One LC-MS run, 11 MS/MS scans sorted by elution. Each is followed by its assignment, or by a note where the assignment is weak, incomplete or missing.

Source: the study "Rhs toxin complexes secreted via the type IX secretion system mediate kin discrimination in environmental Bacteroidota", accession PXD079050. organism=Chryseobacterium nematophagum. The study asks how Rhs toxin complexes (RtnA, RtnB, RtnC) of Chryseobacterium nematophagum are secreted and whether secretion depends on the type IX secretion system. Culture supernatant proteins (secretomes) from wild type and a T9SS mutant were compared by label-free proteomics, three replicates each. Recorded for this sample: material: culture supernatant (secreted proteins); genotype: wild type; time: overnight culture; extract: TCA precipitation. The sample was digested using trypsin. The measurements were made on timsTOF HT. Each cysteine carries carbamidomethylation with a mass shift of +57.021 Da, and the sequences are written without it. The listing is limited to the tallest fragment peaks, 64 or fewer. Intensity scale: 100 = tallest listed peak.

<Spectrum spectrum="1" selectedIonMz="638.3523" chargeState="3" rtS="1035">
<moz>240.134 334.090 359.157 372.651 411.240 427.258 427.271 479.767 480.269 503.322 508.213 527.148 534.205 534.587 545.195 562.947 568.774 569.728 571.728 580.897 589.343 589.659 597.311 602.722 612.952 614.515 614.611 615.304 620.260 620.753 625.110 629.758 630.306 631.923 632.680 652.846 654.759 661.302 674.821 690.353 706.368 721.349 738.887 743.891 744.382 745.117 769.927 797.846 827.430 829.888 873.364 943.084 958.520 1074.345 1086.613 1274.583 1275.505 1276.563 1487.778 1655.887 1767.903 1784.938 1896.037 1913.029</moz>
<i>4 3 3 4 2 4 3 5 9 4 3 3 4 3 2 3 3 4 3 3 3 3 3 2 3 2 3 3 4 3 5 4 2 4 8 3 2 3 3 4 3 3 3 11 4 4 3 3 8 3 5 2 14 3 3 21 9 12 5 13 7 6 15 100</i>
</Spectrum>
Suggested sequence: KQAVPSSEKPTEQKVEK 90%
Mods: none
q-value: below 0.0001
Protein match: Dihydrolipoamide acetyltransferase component of pyruvate dehydrogenase complex (D1632_10155, A0A3M7LB03)
Location: 214-230
Fragment annotation:
240.13 b2-NH3
427.27 b4
479.77 y8(2+)
503.32 y4
632.68 parent-NH3(3+)
743.89 y13(2+)
769.93 b14(2+)
827.43 b8
958.52 y8
1086.61 y9
1767.90 y16-NH3
1784.94 y16

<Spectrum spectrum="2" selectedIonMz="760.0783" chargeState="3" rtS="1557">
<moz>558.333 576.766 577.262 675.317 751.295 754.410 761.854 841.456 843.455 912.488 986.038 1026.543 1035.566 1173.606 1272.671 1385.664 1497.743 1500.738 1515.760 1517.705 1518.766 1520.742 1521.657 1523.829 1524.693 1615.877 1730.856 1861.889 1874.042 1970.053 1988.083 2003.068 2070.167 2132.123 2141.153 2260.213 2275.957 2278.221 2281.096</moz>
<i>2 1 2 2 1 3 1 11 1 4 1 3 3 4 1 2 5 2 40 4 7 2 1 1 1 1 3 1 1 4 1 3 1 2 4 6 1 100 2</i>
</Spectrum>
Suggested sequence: HAVINQVGVDTQREVVKEEK 90%
Mods: none
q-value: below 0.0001
Fragment annotation:
754.41 parent-NH3(3+)
843.46 y7-NH3
986.04 y17(2+)
1035.57 y18(2+)
1615.88 y14
1874.04 b17
2003.07 b18
2070.17 y18
2132.12 b19
2141.15 y19
2278.22 parent

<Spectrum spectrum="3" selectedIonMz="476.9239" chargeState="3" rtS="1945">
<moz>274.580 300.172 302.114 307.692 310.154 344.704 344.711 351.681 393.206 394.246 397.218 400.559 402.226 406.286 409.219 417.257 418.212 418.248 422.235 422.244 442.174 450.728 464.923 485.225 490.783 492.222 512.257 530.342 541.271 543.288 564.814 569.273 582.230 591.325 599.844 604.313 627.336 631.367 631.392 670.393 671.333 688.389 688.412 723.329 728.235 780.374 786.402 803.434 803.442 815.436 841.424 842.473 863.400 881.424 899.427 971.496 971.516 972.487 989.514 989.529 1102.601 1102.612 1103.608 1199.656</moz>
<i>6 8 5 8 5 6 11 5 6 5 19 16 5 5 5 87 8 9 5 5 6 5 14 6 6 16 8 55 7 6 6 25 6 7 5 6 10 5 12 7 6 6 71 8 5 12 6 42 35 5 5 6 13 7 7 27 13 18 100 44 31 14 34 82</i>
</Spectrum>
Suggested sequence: QTPIWDGTLGGKR 99%
Mods: none
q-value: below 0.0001
Fragment annotation:
300.17 internal-IW
302.11 internal-WD
344.71 y7(2+)
400.56 y11(3+)
402.23 y8(2+)
417.26 y4
422.24 b4-H2O
530.34 y5
543.29 y10-NH3(2+)
569.27 internal-PIWDG
591.33 y11-H2O(2+)
631.39 y6
670.39 y7-H2O
688.41 y7
780.37 b7-H2O
803.43 y8
881.42 b8-H2O
899.43 b8
972.49 y9-NH3
989.51 y9
1102.60 y10
1103.61 y10 M+1
1199.66 y11

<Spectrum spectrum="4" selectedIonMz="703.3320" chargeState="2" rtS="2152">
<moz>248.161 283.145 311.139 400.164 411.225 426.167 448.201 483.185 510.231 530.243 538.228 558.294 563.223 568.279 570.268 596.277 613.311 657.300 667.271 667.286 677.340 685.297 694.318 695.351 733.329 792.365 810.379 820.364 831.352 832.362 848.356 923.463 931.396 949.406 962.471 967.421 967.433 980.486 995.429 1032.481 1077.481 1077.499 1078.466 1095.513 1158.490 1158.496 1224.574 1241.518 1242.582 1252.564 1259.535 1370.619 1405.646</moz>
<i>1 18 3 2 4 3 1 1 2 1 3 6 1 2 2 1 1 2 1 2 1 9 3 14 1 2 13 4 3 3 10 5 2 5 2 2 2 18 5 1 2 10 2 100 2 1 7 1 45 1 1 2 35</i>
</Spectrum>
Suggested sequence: YFNGIDHFYTK picked at isotope +1 90%
Mods: none
Fragment annotation:
248.16 y2
283.15 a2
311.14 b2
400.16 internal-DHF
411.23 y3
448.20 internal-HFY
558.29 y4
563.22 internal-DHFY
677.34 y5-H2O
694.32 parent-NH3(2+)
695.35 y5
792.37 y6-H2O
810.38 y6
923.46 y7
962.47 y8-H2O
980.49 y8
1077.50 y9-NH3
1224.57 y10-NH3
1241.52 b10-NH3

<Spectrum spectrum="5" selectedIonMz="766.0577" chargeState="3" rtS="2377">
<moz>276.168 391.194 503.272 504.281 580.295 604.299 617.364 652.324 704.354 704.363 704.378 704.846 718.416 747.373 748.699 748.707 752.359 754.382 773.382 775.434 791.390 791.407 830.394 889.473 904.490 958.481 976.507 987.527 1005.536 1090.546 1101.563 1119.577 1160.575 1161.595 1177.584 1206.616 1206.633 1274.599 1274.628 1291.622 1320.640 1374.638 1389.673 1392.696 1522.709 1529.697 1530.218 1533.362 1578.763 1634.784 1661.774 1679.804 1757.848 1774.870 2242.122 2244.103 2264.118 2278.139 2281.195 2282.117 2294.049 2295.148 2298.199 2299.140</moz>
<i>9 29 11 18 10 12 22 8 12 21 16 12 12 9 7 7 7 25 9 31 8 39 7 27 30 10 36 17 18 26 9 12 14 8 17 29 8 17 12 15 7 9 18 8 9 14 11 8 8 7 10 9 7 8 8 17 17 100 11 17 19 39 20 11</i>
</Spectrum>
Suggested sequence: FRVSDVSLTNSNSNGTLIDTR 99%
Mods: none
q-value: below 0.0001
Protein match: GEVED domain-containing protein (D1632_14010, A0A3M7L7G9)
Location: 406-426
Fragment annotation:
276.17 y2
391.19 y3
503.27 b9(2+)
504.28 y4
580.30 y11-H2O(2+)
617.36 y5
652.32 b12-NH3(2+)
704.35 b13(2+)
704.38 b6
718.42 y6
752.36 b14-H2O(2+)
773.38 b7-H2O
775.43 y7
791.41 b7
889.47 y8
904.49 b8
958.48 y9-H2O
976.51 y9
987.53 b9-H2O
1005.54 b9
1090.55 y10
1101.56 b10-H2O
1119.58 b10
1160.58 y11-NH3
1177.58 y11
1206.62 b11
1274.60 y12-NH3
1291.62 y12
1320.64 b12
1374.64 y13-H2O
1389.67 b13-H2O
1392.70 y13
1578.76 b15
1661.77 b16-H2O
1679.80 b16
1774.87 b17-H2O

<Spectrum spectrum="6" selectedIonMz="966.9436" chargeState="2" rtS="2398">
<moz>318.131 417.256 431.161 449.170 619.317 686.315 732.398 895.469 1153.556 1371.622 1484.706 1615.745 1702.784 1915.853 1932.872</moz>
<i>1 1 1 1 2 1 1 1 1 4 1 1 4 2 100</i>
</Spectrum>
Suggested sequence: TESMISMEEYLSDKNR 99%
Mods: none
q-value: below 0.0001
Protein match: AsnC family transcriptional regulator (D1631_15395, A0A3M7TJD9)
Location: 134-149
Fragment annotation:
318.13 b3
417.26 y3
431.16 b4-H2O
449.17 b4
619.32 y5
686.32 y11(2+)
732.40 y6
895.47 y7
1153.56 y9
1371.62 y11
1484.71 y12
1615.75 y13
1702.78 y14
1932.87 parent

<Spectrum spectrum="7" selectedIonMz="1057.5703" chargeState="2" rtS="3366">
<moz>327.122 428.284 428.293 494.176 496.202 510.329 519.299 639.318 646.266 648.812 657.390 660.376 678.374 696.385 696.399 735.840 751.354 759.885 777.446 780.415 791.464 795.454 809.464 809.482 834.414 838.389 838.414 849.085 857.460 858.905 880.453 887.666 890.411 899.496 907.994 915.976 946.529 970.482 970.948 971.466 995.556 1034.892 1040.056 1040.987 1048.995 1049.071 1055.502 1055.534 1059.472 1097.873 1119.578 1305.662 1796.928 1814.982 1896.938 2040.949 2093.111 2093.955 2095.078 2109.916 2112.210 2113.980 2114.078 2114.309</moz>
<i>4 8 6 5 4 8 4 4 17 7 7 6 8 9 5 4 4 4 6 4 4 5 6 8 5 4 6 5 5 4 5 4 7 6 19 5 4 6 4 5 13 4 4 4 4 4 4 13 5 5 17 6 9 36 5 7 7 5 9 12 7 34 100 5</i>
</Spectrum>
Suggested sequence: EGIPVSLIWGYNQTQPIAK 90%
Mods: none
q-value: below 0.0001
Protein match: RHS repeat protein (D1632_16580, A0A3M7L7E0)
Location: 891-909
Fragment annotation:
428.28 y4
510.33 internal-PVSLI
657.39 y6
678.37 b7-H2O
696.40 b7
791.46 b8-H2O
809.48 b8
899.50 y8
907.99 y16(2+)
995.56 b9
1119.58 y10
1305.66 y11
1814.98 y16

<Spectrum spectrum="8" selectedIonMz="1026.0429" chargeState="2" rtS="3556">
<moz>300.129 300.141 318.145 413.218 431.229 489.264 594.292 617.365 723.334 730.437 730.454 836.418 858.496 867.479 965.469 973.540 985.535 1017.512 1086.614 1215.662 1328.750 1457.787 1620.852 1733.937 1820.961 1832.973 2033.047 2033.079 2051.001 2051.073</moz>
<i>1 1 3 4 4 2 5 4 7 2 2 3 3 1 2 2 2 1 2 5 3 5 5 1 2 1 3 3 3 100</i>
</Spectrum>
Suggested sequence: MKFSTQELINGIQSGNKR 60%
Fragment annotation:
965.47 b8
1017.51 parent-NH3(2+)
1086.61 y10
1328.75 y12
2051.07 parent

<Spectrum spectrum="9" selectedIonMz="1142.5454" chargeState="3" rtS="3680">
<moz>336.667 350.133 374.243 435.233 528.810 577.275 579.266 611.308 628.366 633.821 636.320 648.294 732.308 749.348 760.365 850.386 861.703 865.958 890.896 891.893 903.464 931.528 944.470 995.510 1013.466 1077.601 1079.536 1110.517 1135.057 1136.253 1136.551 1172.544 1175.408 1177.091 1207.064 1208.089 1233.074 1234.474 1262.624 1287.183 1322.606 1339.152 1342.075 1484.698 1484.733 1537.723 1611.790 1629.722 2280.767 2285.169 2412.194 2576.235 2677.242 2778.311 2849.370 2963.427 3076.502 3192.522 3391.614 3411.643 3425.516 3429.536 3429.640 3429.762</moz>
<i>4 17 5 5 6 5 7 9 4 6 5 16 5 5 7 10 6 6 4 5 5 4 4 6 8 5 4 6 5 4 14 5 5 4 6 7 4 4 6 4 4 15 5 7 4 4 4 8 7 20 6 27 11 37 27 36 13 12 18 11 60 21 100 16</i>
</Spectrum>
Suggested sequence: YADLNATTYQEYTILKDSEYNFNFFNLK 90%
Mods: none
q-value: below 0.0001
Protein match: HmuY protein (D1632_13140, A0A3M7L735)
Location: 199-226
Fragment annotation:
350.13 b3
374.24 y3
648.29 b6
732.31 b7-NH3
749.35 b7
850.39 b8
1013.47 b9
1110.52 b19(2+)
1136.55 parent-H2O(3+)
1322.61 b22(2+)
1339.15 y21(2+)
1537.72 y12
1629.72 b14-H2O
2576.24 y20
2677.24 y21
2778.31 y22
2849.37 y23
2963.43 y24
3076.50 y25

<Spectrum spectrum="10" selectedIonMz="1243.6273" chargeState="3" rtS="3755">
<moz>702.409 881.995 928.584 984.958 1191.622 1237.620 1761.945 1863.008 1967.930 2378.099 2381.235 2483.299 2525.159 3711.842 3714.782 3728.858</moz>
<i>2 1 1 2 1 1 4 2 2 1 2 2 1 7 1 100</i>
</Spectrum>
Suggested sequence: NSIVYSDRENAVNFEQTPGQQFEFLIQNSLLK 30%; or NSIIYSDRDNAVNFEQTPGQQFEFLIQNSLLK 30%
Fragment annotation (top candidate):
702.41 y6
928.58 y8
1237.62 parent-H2O(3+)
1761.95 y15
1863.01 y16
1967.93 b17
2378.10 b21
2381.24 y20
2525.16 b22
3728.86 parent

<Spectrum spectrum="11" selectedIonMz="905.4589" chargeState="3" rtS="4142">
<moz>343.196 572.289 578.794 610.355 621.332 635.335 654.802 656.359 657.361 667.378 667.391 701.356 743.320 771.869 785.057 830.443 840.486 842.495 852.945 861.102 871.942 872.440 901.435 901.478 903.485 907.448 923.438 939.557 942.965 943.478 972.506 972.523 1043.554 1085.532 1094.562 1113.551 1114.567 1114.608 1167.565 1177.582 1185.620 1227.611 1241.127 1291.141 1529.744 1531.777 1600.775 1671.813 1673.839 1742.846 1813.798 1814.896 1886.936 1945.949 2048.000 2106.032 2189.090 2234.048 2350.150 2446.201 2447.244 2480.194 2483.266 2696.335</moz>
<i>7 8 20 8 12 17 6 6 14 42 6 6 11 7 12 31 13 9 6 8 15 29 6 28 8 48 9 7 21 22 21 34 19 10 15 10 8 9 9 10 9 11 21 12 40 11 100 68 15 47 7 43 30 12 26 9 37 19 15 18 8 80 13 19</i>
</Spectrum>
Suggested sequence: SIHPHPTVSEAIMEAAAAAYGEVIHI 99%
Mods: none
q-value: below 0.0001
Protein match: Dihydrolipoyl dehydrogenase (lpdA, A0A3M7TG06)
Location: 437-462
Fragment annotation:
572.29 b5
578.79 b11(2+)
610.36 y5
635.34 b12(2+)
667.38 y6
830.44 y7
871.94 b17(2+)
872.44 b17(2+) M+1
901.48 y8
907.45 b18(2+)
923.44 y18(2+)
942.97 b19(2+)
972.52 y9
1043.55 y10
1085.53 b10
1114.61 y11
1185.62 y12
1529.74 b14
1600.78 b15
1671.81 b16
1742.85 b17
2048.00 b20
2234.05 b22
2446.20 b24